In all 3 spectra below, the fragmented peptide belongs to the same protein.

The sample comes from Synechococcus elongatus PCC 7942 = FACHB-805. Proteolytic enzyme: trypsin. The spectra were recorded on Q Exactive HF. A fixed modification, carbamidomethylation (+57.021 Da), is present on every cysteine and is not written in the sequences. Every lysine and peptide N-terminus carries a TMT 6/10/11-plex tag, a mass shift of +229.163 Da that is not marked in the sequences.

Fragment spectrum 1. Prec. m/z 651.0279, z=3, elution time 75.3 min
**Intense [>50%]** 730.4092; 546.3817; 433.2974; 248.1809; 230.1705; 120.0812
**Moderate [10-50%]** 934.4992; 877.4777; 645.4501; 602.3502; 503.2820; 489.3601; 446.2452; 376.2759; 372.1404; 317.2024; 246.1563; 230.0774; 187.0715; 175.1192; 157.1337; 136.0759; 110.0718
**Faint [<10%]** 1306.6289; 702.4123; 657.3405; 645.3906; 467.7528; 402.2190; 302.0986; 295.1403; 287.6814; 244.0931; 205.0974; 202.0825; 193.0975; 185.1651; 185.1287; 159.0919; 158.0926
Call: SWVQFGADGEVLGK - very strong, 99%
Fragment ions: 433.2974 = y2 | 230.1705 = cleaved tag | 546.3817 = y3 | 120.0812 = immonium F | 730.4092 = b4 | 376.2759 = y1 | 602.3502 = b3 | 503.2820 = b2 | 645.4501 = y4 | 187.0715 = internal-AD | 934.4992 = b6 | 877.4777 = b5 | 317.2024 = b1 | 159.0919 = immonium W | 302.0986 = internal-DGE | 205.0974 = internal-FG | 244.0931 = internal-GAD | 1306.6289 = b10 | 702.4123 = a4

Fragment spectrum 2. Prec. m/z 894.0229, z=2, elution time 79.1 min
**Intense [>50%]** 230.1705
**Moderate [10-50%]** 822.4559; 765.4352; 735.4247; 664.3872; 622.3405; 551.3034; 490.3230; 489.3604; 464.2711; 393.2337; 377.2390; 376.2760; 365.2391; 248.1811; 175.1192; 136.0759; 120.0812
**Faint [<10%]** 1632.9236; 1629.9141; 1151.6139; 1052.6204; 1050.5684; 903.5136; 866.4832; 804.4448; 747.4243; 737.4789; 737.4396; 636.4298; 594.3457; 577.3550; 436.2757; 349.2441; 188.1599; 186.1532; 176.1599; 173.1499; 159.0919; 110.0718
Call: YASALSVETFLK - very strong, 99%
Fragment ions: 230.1705 = cleaved tag | 376.2760 = y1 | 393.2337 = b1 | 622.3405 = b4 | 551.3034 = b3 | 735.4247 = b5 | 822.4559 = b6 | 464.2711 = b2 | 489.3604 = y2 | 120.0812 = immonium F | 136.0759 = immonium Y | 365.2391 = a1 | 1052.6204 = y7 | 1050.5684 = b8 | 737.4789 = y4 | 636.4298 = y3 | 804.4448 = b6-H2O | 594.3457 = a4 | 1151.6139 = b9 | 903.5136 = b7-H2O | 436.2757 = a2

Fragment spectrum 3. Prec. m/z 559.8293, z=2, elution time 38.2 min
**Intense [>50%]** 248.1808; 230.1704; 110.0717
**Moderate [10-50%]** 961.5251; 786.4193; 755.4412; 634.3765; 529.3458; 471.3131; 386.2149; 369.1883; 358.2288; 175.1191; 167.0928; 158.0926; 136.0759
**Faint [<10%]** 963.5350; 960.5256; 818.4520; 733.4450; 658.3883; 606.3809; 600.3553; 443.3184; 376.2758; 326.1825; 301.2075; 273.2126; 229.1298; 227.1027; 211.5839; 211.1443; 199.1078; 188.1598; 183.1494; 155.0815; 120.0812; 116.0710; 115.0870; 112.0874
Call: AGLYVPGGR - very strong, 99%
Fragment ions: 230.1704 = cleaved tag | 175.1191 = y1 | 136.0759 = immonium Y | 471.3131 = b3 | 634.3765 = b4 | 358.2288 = b2 | 158.0926 = y1-NH3 | 369.1883 = y4-NH3 | 386.2149 = y4 | 112.0874 = immonium R-NH3 | 733.4450 = b5 | 606.3809 = a4 | 443.3184 = a3 | 273.2126 = a1 | 818.4520 = y8 | 301.2075 = b1
Likely co-fragmented peptide: QIEADHPELQLR [z=3] - 529.3458 = y4 | 600.3553 = b3 | 658.3883 = y5 | 755.4412 = y6 | 786.4193 = b5

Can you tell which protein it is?
Histidinol dehydrogenase (hisD, Q5MZ26, Synechococcus sp.).

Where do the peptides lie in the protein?
SWVQFGADGEVLGK (106-119), AGLYVPGGR (127-135), YASALSVETFLK (379-390).

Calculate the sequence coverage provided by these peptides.
Residues covered: 35; residues in the protein: 434; coverage: 8%.